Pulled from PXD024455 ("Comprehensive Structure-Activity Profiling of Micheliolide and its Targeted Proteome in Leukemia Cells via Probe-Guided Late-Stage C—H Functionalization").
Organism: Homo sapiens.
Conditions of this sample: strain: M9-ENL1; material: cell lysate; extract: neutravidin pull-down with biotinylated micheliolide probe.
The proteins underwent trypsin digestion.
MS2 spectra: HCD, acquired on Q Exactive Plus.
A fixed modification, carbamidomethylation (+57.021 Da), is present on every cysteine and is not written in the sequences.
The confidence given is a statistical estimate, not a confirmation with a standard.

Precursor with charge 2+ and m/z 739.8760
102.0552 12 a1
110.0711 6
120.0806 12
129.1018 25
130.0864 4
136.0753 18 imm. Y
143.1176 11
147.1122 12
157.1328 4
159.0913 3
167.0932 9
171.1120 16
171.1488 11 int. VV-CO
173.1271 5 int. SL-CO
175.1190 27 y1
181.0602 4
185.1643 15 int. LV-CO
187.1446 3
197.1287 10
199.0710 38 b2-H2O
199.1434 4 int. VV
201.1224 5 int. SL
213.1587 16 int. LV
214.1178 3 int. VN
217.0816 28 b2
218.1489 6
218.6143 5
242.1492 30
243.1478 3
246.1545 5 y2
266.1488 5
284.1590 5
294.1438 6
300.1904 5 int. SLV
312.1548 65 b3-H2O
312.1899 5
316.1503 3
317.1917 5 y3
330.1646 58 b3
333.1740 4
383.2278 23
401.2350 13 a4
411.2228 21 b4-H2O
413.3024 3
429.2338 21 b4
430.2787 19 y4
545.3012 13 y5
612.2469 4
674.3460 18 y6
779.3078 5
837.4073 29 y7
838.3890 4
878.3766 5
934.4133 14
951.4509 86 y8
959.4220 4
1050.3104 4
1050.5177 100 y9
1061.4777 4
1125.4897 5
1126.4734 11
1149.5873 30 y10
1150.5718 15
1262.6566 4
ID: ESLVVNYEDLAAR
Confidence: very strong, 99%
Modifications: none; Formula: C64H103N17O23; Monoisotopic mass: 1477.7413 Da; Error: -2.6 ppm; Cleavages seen: 11 of 12; Species: Homo sapiens; Observed mass: 1477.737 Da; Stretches of unproven order: E1-S2